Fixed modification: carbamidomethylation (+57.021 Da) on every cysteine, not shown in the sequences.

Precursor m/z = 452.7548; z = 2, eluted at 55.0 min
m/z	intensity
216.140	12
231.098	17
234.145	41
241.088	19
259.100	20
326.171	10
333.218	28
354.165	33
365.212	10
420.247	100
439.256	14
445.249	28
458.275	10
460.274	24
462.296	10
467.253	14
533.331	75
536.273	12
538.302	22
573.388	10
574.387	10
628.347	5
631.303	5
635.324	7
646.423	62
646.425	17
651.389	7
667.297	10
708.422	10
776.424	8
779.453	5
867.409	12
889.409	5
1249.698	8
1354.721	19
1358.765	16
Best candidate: EEILSVSK
Confidence: 0.99
PTMs: none | Molecular formula: C39H69N9O15 | Precursor mass error: +4.1 ppm | Intensity explained: 52% | Order taken from the database: S7-K8
Fragment matches:
a2	231.098
y2	234.145
y3	333.218
b3-18	354.165
y4	420.247
b4-18	467.253
y5	533.331
y6	646.423

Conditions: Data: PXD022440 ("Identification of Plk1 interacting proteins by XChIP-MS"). Taxon: Xenopus laevis. The sample: material: chromatin immunoprecipitate from sperm nuclei replicated in egg extract; extract: formaldehyde cross-linked chromatin immunoprecipitation, in-gel tryptic digest. The digest was prepared with trypsin. Spectra were acquired on TripleTOF 4600.